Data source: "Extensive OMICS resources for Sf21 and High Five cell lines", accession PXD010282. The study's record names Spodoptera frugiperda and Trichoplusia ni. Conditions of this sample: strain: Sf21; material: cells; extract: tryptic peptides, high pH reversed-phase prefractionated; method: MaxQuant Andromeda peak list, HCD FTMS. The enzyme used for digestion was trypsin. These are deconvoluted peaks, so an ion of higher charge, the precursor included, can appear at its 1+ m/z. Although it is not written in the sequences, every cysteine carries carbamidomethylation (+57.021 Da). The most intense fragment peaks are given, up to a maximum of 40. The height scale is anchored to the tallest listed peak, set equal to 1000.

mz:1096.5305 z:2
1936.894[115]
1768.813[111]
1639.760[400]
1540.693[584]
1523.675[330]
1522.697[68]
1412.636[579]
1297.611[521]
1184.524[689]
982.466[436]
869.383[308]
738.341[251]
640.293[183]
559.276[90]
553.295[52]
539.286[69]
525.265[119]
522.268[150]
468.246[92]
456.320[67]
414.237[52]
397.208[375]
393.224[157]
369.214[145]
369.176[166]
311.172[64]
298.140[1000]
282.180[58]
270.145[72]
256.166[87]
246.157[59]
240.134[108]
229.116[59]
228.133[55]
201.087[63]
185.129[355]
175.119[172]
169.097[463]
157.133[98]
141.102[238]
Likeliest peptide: IAAPAEVQDLSDIMSEEFAR
How sure: high, 99%
Not ruled out: none found
Matched intensity: 93%
Backbone bonds with an ion: 15 of 19
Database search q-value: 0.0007
Order taken from the database: I1-A2, P4-A5, S11-D12, S15-E16
Assignments: 175.119 = y1, 246.157 = y2, 393.224 = y3, 522.268 = y4, 738.341 = y6, 869.383 = y7, 982.466 = y8, 1184.524 = y10, 1297.611 = y11, 1412.636 = y12, 1540.693 = y13, 1639.760 = y14, 1768.813 = y15, 1936.894 = y17, 185.129 = b2, 256.166 = b3, 553.295 = b6, 1522.697 = y13-H2O, 1523.675 = y13-NH3, 157.133 = a2, 141.102 = int(AP-CO), 169.097 = int(AP), 201.087 = int(AE), 228.133 = int(VQ), 229.116 = int(EV), 240.134 = int(AAP), 298.140 = int(PAE), 311.172 = int(AAPA), 369.176 = int(APAE), 397.208 = int(PAEV), 525.265 = int(PAEVQ), 640.293 = int(PAEVQD)